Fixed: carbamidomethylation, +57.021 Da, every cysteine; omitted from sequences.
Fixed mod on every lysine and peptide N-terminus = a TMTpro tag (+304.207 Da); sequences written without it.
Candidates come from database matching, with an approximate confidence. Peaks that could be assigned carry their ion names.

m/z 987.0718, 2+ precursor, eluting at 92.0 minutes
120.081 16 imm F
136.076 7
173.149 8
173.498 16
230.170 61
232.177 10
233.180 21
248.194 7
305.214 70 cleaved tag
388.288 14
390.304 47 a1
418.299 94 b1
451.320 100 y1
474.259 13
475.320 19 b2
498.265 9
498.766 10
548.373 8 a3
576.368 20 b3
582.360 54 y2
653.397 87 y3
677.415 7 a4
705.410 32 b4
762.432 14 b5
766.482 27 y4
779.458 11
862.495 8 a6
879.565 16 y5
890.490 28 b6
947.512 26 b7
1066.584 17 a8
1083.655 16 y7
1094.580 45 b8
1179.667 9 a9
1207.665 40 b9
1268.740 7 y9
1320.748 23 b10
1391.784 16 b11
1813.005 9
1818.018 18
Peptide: IGTEGQGFLIAMK (99%)
Formula: C77[13C]14H151N17[15N]4O24S
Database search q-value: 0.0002
Observed mass: 1972.129 Da

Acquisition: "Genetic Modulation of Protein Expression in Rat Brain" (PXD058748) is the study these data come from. This sample is of Rattus norvegicus origin. The proteins were cleaved with trypsin. Fragmentation: HCD; instrument: Orbitrap Fusion.